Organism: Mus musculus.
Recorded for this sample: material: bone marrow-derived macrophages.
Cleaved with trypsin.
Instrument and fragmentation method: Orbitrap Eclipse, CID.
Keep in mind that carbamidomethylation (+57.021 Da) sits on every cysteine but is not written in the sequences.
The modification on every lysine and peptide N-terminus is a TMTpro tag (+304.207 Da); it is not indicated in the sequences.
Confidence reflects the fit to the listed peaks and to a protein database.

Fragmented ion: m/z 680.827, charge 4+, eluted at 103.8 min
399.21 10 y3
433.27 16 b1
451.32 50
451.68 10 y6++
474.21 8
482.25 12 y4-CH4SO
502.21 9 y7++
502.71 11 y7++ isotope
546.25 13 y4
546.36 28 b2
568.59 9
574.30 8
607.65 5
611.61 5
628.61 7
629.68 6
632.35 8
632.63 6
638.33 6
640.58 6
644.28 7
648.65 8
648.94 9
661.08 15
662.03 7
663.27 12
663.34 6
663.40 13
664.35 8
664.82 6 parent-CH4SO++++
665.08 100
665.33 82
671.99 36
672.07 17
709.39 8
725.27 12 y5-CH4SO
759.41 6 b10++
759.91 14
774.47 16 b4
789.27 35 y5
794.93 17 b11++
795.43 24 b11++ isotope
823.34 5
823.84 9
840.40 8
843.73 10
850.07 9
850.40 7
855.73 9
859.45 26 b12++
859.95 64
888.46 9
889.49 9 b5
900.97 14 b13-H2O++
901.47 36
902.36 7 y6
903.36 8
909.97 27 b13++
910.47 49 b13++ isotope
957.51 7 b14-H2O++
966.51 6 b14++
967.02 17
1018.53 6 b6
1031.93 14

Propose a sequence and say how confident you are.
QLLDDEERITAETLY[Phospho]M[Oxidation]SHR (99%)

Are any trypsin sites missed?
1: after R8.

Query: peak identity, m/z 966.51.
At m/z 966.51: b14++, corresponding to the first 14 residues (QLLDDEERITAETL), charge 2+.

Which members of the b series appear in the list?
b1, b2, b4, b5, b6, b10, b11, b12, b13 and b14.

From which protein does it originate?
Extended synaptotagmin-1 (Esyt1, Q3U7R1), residues 97 to 115.